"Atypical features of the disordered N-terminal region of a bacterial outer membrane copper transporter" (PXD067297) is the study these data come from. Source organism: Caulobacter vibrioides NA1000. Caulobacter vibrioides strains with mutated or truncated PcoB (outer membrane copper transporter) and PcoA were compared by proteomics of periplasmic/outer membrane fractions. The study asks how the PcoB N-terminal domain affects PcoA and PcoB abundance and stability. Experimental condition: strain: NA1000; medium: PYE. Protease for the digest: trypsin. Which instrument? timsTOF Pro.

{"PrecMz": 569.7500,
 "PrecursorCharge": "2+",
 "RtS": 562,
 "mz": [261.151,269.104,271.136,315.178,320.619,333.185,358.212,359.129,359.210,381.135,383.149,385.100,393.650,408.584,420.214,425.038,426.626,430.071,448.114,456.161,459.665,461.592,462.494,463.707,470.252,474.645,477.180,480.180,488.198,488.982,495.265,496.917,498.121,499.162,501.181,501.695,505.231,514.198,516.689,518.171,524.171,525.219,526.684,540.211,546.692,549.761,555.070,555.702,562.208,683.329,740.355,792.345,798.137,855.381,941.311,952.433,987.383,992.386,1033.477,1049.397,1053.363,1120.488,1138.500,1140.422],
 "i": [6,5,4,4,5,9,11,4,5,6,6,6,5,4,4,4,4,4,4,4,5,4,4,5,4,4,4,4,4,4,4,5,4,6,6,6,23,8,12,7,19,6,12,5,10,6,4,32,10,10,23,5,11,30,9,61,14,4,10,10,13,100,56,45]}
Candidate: EGPN(+0.98)GGMHPNK
Assignment confidence: 99%
Modifications: deamidation on N4
Chemical formula: C46H71N15O17S
Monoisotopic mass: 1137.4873 Da
Backbone bonds with an ion: 9 of 10
Protein: Peptidyl-prolyl cis-trans isomerase (CCNA_03751, A0A0H3CFU0)
Species: Caulobacter vibrioides
Labelled peaks:
261.151  y2
358.212  y3
381.135  b4-H2O
383.149  internal GGMH
495.265  y4
505.231  y10²⁺
683.329  y6
740.355  y7
855.381  y8
952.433  y9
992.386  b10
1138.500  precursor